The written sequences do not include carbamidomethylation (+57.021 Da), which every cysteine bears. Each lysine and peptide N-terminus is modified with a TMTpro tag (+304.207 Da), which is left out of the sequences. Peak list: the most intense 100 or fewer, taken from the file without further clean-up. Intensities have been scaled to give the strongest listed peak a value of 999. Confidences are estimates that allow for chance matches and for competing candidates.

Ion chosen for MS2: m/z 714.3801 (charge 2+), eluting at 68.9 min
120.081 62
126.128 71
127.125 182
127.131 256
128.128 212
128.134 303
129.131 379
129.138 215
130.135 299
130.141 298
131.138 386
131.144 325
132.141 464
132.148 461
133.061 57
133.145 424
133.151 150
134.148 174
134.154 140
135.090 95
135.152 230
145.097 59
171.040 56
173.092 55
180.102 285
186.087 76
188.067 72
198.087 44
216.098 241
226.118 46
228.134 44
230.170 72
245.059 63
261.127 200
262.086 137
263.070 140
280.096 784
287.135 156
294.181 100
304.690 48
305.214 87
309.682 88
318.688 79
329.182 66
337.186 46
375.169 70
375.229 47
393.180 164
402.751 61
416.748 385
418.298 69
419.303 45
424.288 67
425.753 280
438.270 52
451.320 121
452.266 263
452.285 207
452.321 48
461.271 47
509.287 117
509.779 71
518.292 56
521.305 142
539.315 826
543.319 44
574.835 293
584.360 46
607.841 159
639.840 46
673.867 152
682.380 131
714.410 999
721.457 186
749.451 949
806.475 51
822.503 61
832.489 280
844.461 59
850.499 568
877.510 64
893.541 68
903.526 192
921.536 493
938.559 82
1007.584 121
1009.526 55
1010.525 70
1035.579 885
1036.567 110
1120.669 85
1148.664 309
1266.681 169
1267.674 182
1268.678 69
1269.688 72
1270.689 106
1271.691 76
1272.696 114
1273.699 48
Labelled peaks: y_2 +M[+15.9949]N = 280.096; y_3 +L = 393.180; b_1 +F = 452.285; b_2 +S = 539.315; b_4 +PL = 749.451; b_5 +T = 850.499; b_6 +A = 921.536; b_7 +N = 1035.579; b_8 +L = 1148.664; y_2-CH4SO = 216.098; y_2-H2O = 262.086; y_2-NH3 = 263.070; y_3-CH4SO = 329.182; y_3-H2O = 375.169; b_2-H2O = 521.305; b_5-H2O = 832.489; b_6-H2O = 903.526; a_1 = 424.288; a_4 = 721.457; a_5 = 822.503; a_6 = 893.541; a_7 = 1007.584; a_8 = 1120.669; precursor-CH4SO++ = 682.380; internal TA-CO = 145.097; internal TA = 173.092; internal AN = 186.087; internal NL = 228.134; internal LM[+15.9949] = 261.127; internal TAN = 287.135; imm. F = 120.081; cleaved tag = 305.214; reporter = 126.128; reporter = 127.125; reporter = 127.131; reporter = 128.128; reporter = 128.134; reporter = 129.131; reporter = 129.138; reporter = 130.135; reporter = 130.141; reporter = 131.138; reporter = 131.144; reporter = 132.141; reporter = 132.148; reporter = 133.145; reporter = 133.151; reporter = 134.148; reporter = 134.154; reporter = 135.152
Putative IDs:
1. FSPLTANLM[+15.9949]N - 99%
Mods: oxidation on M9; Molecular formula: C57[13C]7H103N13[15N]2O19S; Theoretical neutral mass: 1426.7451 Da; Precursor mass error: +0.4 ppm; Intensity explained: 69%; Bonds covered: 7 of 9; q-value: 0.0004; Protein: ATP synthase peripheral stalk subunit OSCP, mitochondrial (Atp5po, Q9DB20); Organism: Mus musculus; Measured neutral mass: 1426.746 Da; Cleavage: one end was not made by the enzyme; Residues whose order the peaks leave open: P3-L4, M9-N10

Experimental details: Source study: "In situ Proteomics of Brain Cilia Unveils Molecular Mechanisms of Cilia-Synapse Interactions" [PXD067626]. In terms of species, the sample is from Mus musculus. The sample: extract: streptavidin-enriched biotinylated proteins; fraction: fraction 8. Digestion of the proteins employed trypsin. Peptides were fragmented with HCD.